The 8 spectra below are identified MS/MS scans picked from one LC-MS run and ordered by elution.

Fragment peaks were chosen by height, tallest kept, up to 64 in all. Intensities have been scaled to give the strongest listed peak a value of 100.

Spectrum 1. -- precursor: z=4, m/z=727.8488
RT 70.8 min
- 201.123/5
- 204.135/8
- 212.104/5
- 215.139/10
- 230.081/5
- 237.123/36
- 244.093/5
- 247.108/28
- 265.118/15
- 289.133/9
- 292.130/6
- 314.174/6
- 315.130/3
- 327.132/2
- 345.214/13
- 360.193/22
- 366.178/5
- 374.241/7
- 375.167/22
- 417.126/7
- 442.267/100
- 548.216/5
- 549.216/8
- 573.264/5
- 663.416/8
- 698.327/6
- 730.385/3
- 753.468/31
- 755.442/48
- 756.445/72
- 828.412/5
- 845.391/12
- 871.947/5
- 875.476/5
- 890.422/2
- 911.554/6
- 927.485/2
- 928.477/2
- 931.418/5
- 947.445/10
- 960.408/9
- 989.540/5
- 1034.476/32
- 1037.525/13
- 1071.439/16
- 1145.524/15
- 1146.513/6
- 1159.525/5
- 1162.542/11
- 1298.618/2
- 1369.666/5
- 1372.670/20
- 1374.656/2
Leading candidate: YTLAQDFFNAHLDPIQSGC[Carbamidomethyl]C[Carbamidomethyl]KPPTK (prob. 90%)
Stretches of unproven order: Y1-T2, L3-D13, P14-I15, C20-K21, P23-K25
Peak assignments:
- 201.123/5 <?>
- 204.135/8 <?>
- 212.104/5 <?>
- 215.139/10 <int. TL>
- 230.081/5 <?>
- 237.123/36 <a2>
- 244.093/5 <int. QD>
- 247.108/28 <b2-18>
- 265.118/15 <b2>
- 289.133/9 <int. C[Carbamidomethyl]K>
- 292.130/6 <?>
- 314.174/6 <?>
- 315.130/3 <int. AQD>
- 327.132/2 <?>
- 345.214/13 <y3>
- 360.193/22 <b3-18>
- 366.178/5 <int. HLD>
- 374.241/7 <?>
- 375.167/22 <?>
- 417.126/7 <?>
- 442.267/100 <y4>
- 548.216/5 <?>
- 549.216/8 <?>
- 573.264/5 <y10-17^2>
- 663.416/8 <?>
- 698.327/6 <?>
- 730.385/3 <y6>
- 753.468/31 <?>
- 755.442/48 <?>
- 756.445/72 <?>
- 828.412/5 <?>
- 845.391/12 <?>
- 871.947/5 <?>
- 875.476/5 <?>
- 890.422/2 <y7>
- 911.554/6 <?>
- 927.485/2 <?>
- 928.477/2 <?>
- 931.418/5 <?>
- 947.445/10 <y8>
- 960.408/9 <?>
- 989.540/5 <?>
- 1034.476/32 <y9>
- 1037.525/13 <?>
- 1071.439/16 <?>
- 1145.524/15 <?>
- 1146.513/6 <?>
- 1159.525/5 <?>
- 1162.542/11 <y10>
- 1298.618/2 <?>
- 1369.666/5 <?>
- 1372.670/20 <y12>
- 1374.656/2 <?>

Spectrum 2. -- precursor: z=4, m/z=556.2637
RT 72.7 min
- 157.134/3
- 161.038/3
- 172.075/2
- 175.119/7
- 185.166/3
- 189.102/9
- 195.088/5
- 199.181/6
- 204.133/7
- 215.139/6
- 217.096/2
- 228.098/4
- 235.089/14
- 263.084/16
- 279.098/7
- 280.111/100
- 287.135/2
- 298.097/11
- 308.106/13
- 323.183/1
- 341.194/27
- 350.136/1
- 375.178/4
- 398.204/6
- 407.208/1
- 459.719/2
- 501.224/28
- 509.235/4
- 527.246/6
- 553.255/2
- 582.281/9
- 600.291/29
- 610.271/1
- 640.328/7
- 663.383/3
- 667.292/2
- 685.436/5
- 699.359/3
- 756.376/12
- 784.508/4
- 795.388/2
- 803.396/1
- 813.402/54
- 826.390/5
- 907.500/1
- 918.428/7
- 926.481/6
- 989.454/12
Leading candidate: C[Carbamidomethyl]FPDGKELYDALGGVVC[Carbamidomethyl]HGK (prob. 90%)
Stretches of unproven order: C1-F2, P3-A11, G19-K20
Peak assignments:
- 157.134/3 <?>
- 161.038/3 <?>
- 172.075/2 <?>
- 175.119/7 <?>
- 185.166/3 <?>
- 189.102/9 <?>
- 195.088/5 <int. HG>
- 199.181/6 <?>
- 204.133/7 <y2>
- 215.139/6 <?>
- 217.096/2 <?>
- 228.098/4 <?>
- 235.089/14 <?>
- 263.084/16 <?>
- 279.098/7 <int. YD>
- 280.111/100 <a2>
- 287.135/2 <?>
- 298.097/11 <int. C[Carbamidomethyl]H>
- 308.106/13 <b2>
- 323.183/1 <y3-18>
- 341.194/27 <y3>
- 350.136/1 <int. YDA>
- 375.178/4 <?>
- 398.204/6 <int. PDGK>
- 407.208/1 <y8^2>
- 459.719/2 <?>
- 501.224/28 <y4>
- 509.235/4 <?>
- 527.246/6 <int. PDGKE>
- 553.255/2 <?>
- 582.281/9 <?>
- 600.291/29 <y5>
- 610.271/1 <?>
- 640.328/7 <int. PDGKEL>
- 663.383/3 <?>
- 667.292/2 <?>
- 685.436/5 <?>
- 699.359/3 <y6>
- 756.376/12 <y7>
- 784.508/4 <?>
- 795.388/2 <?>
- 803.396/1 <?>
- 813.402/54 <y8>
- 826.390/5 <?>
- 907.500/1 <?>
- 918.428/7 <?>
- 926.481/6 <y9>
- 989.454/12 <?>

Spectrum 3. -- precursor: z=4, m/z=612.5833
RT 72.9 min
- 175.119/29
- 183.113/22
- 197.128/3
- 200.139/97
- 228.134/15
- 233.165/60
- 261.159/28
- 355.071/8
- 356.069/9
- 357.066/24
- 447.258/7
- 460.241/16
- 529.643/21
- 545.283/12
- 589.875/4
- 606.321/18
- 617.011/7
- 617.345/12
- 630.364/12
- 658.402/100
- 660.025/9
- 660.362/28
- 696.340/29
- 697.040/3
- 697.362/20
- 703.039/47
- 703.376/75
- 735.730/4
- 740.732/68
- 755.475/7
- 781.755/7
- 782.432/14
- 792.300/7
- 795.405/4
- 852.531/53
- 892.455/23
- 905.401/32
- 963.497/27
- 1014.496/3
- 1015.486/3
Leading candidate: NLLEEFDRDHGIRPPTILGVR (prob. 99%)
Stretches of unproven order: N1-L2, F6-D7, R8-D9, G11-R13, P15-V20
Peak assignments:
- 175.119/29 <y1>
- 183.113/22 <?>
- 197.128/3 <?>
- 200.139/97 <a2>
- 228.134/15 <b2>
- 233.165/60 <?>
- 261.159/28 <?>
- 355.071/8 <?>
- 356.069/9 <?>
- 357.066/24 <?>
- 447.258/7 <?>
- 460.241/16 <?>
- 529.643/21 <y14^3>
- 545.283/12 <?>
- 589.875/4 <y11^2>
- 606.321/18 <?>
- 617.011/7 <y16^3>
- 617.345/12 <y16^3 13C>
- 630.364/12 <?>
- 658.402/100 <y12^2>
- 660.025/9 <y17^3>
- 660.362/28 <?>
- 696.340/29 <?>
- 697.040/3 <?>
- 697.362/20 <?>
- 703.039/47 <y18^3>
- 703.376/75 <y18^3 13C>
- 735.730/4 <?>
- 740.732/68 <y19^3>
- 755.475/7 <y7>
- 781.755/7 <?>
- 782.432/14 <?>
- 792.300/7 <?>
- 795.405/4 <?>
- 852.531/53 <y8>
- 892.455/23 <?>
- 905.401/32 <?>
- 963.497/27 <?>
- 1014.496/3 <?>
- 1015.486/3 <?>

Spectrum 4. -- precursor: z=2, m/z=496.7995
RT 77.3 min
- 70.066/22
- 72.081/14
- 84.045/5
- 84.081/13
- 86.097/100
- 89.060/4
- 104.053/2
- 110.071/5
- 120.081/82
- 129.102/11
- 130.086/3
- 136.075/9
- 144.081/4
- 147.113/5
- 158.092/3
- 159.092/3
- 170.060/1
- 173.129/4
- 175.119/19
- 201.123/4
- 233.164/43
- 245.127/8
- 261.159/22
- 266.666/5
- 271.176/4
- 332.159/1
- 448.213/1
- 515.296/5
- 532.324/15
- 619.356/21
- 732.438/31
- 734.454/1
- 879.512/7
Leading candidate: LFLSPFLR (prob. 98%)
Stretches of unproven order: P5-L7
Peak assignments:
- 70.066/22 <imm. P>
- 72.081/14 <?>
- 84.045/5 <?>
- 84.081/13 <?>
- 86.097/100 <imm. L/I>
- 89.060/4 <?>
- 104.053/2 <?>
- 110.071/5 <?>
- 120.081/82 <imm. F>
- 129.102/11 <?>
- 130.086/3 <?>
- 136.075/9 <?>
- 144.081/4 <?>
- 147.113/5 <?>
- 158.092/3 <y1-17>
- 159.092/3 <?>
- 170.060/1 <?>
- 173.129/4 <int. LS-28>
- 175.119/19 <y1>
- 201.123/4 <int. LS>
- 233.164/43 <a2>
- 245.127/8 <int. PF>
- 261.159/22 <b2>
- 266.666/5 <y4^2>
- 271.176/4 <y2-17>
- 332.159/1 <int. SPF>
- 448.213/1 <?>
- 515.296/5 <y4-17>
- 532.324/15 <y4>
- 619.356/21 <y5>
- 732.438/31 <y6>
- 734.454/1 <?>
- 879.512/7 <y7>

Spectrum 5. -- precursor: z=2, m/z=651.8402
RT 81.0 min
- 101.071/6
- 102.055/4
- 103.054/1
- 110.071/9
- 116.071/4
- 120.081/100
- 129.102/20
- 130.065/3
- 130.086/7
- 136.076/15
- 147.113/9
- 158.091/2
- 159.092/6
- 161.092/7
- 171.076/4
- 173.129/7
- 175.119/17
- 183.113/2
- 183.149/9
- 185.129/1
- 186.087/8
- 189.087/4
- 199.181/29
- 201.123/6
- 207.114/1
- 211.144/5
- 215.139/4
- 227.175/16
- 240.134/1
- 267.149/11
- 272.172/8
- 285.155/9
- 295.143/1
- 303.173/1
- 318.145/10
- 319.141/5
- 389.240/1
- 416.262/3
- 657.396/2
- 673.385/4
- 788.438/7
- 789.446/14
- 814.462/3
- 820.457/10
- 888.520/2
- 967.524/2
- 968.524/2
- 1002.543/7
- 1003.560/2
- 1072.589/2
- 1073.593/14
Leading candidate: TSFFFGNLLEK (prob. 99%)
Stretches of unproven order: T1-S2, G6-L8, L9-E10
Peak assignments:
- 101.071/6 <?>
- 102.055/4 <imm. E>
- 103.054/1 <?>
- 110.071/9 <?>
- 116.071/4 <?>
- 120.081/100 <imm. F>
- 129.102/20 <y1-18>
- 130.065/3 <?>
- 130.086/7 <y1-17>
- 136.076/15 <?>
- 147.113/9 <y1>
- 158.091/2 <?>
- 159.092/6 <?>
- 161.092/7 <a2>
- 171.076/4 <b2-18>
- 173.129/7 <?>
- 175.119/17 <?>
- 183.113/2 <?>
- 183.149/9 <?>
- 185.129/1 <?>
- 186.087/8 <?>
- 189.087/4 <b2>
- 199.181/29 <?>
- 201.123/6 <?>
- 207.114/1 <?>
- 211.144/5 <?>
- 215.139/4 <?>
- 227.175/16 <?>
- 240.134/1 <?>
- 267.149/11 <?>
- 272.172/8 <?>
- 285.155/9 <int. GNL>
- 295.143/1 <?>
- 303.173/1 <?>
- 318.145/10 <b3-18>
- 319.141/5 <int. FGN>
- 389.240/1 <y3>
- 416.262/3 <?>
- 657.396/2 <?>
- 673.385/4 <y6>
- 788.438/7 <?>
- 789.446/14 <?>
- 814.462/3 <?>
- 820.457/10 <y7>
- 888.520/2 <?>
- 967.524/2 <y8>
- 968.524/2 <y8 13C>
- 1002.543/7 <?>
- 1003.560/2 <?>
- 1072.589/2 <?>
- 1073.593/14 <?>

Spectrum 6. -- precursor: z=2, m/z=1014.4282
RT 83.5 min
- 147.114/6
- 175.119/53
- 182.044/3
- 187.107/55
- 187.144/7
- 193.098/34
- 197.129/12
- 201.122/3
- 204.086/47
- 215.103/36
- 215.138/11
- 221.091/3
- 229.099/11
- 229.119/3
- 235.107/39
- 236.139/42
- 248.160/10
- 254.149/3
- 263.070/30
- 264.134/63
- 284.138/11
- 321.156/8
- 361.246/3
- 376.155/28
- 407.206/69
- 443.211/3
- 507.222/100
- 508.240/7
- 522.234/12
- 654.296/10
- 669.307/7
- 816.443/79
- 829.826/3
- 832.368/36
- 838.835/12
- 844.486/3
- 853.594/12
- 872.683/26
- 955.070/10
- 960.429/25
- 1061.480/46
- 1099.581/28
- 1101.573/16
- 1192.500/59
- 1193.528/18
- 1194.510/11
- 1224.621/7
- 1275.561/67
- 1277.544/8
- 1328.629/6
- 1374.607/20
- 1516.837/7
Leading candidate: DVLDM[Oxidation]VM[Oxidation]MTQYFDTMR (prob. 95%)
Stretches of unproven order: D1-V2, L3-D4, M5-M7, T14-M15
Peak assignments:
- 147.114/6 <?>
- 175.119/53 <y1>
- 182.044/3 <?>
- 187.107/55 <a2>
- 187.144/7 <?>
- 193.098/34 <?>
- 197.129/12 <?>
- 201.122/3 <?>
- 204.086/47 <?>
- 215.103/36 <b2>
- 215.138/11 <?>
- 221.091/3 <?>
- 229.099/11 <?>
- 229.119/3 <?>
- 235.107/39 <?>
- 236.139/42 <?>
- 248.160/10 <?>
- 254.149/3 <?>
- 263.070/30 <?>
- 264.134/63 <?>
- 284.138/11 <?>
- 321.156/8 <?>
- 361.246/3 <?>
- 376.155/28 <int. LDM[Oxidation]>
- 407.206/69 <y3>
- 443.211/3 <b4>
- 507.222/100 <?>
- 508.240/7 <?>
- 522.234/12 <y4>
- 654.296/10 <?>
- 669.307/7 <y5>
- 816.443/79 <?>
- 829.826/3 <?>
- 832.368/36 <y6>
- 838.835/12 <?>
- 844.486/3 <?>
- 853.594/12 <?>
- 872.683/26 <?>
- 955.070/10 <?>
- 960.429/25 <y7>
- 1061.480/46 <y8>
- 1099.581/28 <?>
- 1101.573/16 <?>
- 1192.500/59 <y9>
- 1193.528/18 <?>
- 1194.510/11 <?>
- 1224.621/7 <?>
- 1275.561/67 <?>
- 1277.544/8 <?>
- 1328.629/6 <?>
- 1374.607/20 <?>
- 1516.837/7 <?>

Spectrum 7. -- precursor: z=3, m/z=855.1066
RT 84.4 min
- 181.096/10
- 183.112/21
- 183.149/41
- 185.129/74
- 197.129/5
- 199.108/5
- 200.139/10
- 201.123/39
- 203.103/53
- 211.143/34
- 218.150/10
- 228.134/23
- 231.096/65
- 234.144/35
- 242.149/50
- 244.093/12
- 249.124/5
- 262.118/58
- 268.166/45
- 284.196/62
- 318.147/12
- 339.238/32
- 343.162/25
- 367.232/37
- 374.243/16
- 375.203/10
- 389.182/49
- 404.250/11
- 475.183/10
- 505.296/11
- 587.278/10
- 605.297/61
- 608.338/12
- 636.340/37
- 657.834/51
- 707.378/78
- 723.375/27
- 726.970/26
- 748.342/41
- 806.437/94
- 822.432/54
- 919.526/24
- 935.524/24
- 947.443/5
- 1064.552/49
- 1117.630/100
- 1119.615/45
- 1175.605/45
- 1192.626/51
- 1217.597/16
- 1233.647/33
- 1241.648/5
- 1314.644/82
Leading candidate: TEFNLVDGAVTANNPTLVAMTAVSK (prob. 90%)
Stretches of unproven order: T1-E2, F3-L5, V6-A9, V10-N14, P15-T16, A22-V23, S24-K25
Peak assignments:
- 181.096/10 <?>
- 183.112/21 <?>
- 183.149/41 <?>
- 185.129/74 <?>
- 197.129/5 <?>
- 199.108/5 <?>
- 200.139/10 <?>
- 201.123/39 <?>
- 203.103/53 <a2>
- 211.143/34 <?>
- 218.150/10 <?>
- 228.134/23 <int. GAV>
- 231.096/65 <b2>
- 234.144/35 <y2>
- 242.149/50 <?>
- 244.093/12 <int. DGA>
- 249.124/5 <?>
- 262.118/58 <?>
- 268.166/45 <?>
- 284.196/62 <int. LVA>
- 318.147/12 <?>
- 339.238/32 <?>
- 343.162/25 <int. VDGA>
- 367.232/37 <?>
- 374.243/16 <?>
- 375.203/10 <int. FNL>
- 389.182/49 <?>
- 404.250/11 <y4>
- 475.183/10 <b4-17>
- 505.296/11 <y5>
- 587.278/10 <b5-18>
- 605.297/61 <b5>
- 608.338/12 <?>
- 636.340/37 <y6>
- 657.834/51 <?>
- 707.378/78 <y7>
- 723.375/27 <?>
- 726.970/26 <?>
- 748.342/41 <?>
- 806.437/94 <y8>
- 822.432/54 <?>
- 919.526/24 <y9>
- 935.524/24 <?>
- 947.443/5 <b9>
- 1064.552/49 <?>
- 1117.630/100 <y11>
- 1119.615/45 <?>
- 1175.605/45 <?>
- 1192.626/51 <?>
- 1217.597/16 <?>
- 1233.647/33 <?>
- 1241.648/5 <?>
- 1314.644/82 <b13-18>

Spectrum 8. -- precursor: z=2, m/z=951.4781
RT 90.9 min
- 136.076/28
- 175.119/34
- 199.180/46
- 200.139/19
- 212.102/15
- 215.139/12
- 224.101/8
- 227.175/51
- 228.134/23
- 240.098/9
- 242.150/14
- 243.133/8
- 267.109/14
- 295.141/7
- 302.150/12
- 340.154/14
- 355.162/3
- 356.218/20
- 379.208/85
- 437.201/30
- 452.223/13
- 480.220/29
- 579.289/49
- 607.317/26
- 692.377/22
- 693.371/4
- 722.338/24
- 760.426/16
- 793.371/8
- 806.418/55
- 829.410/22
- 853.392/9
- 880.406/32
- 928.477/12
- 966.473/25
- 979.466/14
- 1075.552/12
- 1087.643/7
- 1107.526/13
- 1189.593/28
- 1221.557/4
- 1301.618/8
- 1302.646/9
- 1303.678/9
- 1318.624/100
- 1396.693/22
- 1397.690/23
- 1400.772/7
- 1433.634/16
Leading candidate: LLEIDPNGAVSAVADMMR (prob. 99%)
Stretches of unproven order: G8-A9, V13-D15
Peak assignments:
- 136.076/28 <?>
- 175.119/34 <y1>
- 199.180/46 <a2>
- 200.139/19 <?>
- 212.102/15 <?>
- 215.139/12 <?>
- 224.101/8 <?>
- 227.175/51 <b2>
- 228.134/23 <int. GAV>
- 240.098/9 <?>
- 242.150/14 <int. AVA>
- 243.133/8 <?>
- 267.109/14 <?>
- 295.141/7 <?>
- 302.150/12 <?>
- 340.154/14 <?>
- 355.162/3 <?>
- 356.218/20 <b3>
- 379.208/85 <?>
- 437.201/30 <y3>
- 452.223/13 <?>
- 480.220/29 <?>
- 579.289/49 <?>
- 607.317/26 <?>
- 692.377/22 <?>
- 693.371/4 <?>
- 722.338/24 <y6>
- 760.426/16 <?>
- 793.371/8 <y7>
- 806.418/55 <?>
- 829.410/22 <?>
- 853.392/9 <?>
- 880.406/32 <y8>
- 928.477/12 <?>
- 966.473/25 <?>
- 979.466/14 <y9>
- 1075.552/12 <?>
- 1087.643/7 <?>
- 1107.526/13 <y11>
- 1189.593/28 <?>
- 1221.557/4 <y12>
- 1301.618/8 <?>
- 1302.646/9 <?>
- 1303.678/9 <?>
- 1318.624/100 <y13>
- 1396.693/22 <?>
- 1397.690/23 <?>
- 1400.772/7 <?>
- 1433.634/16 <y14>

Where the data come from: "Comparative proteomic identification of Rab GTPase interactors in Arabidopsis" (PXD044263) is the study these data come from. The material is from Arabidopsis thaliana. Sample conditions: strain: Col-0; material: roots; treatment: naphthyl acetic acid; dose: 5 µM; time: 3 days after treatment (17 days growth); medium: 0.3x Murashige and Skoog, 1% sucrose, liquid; extract: anti-GFP co-immunoprecipitation of crosslinked microsomes. Digested with trypsin. Which instrument? Q Exactive.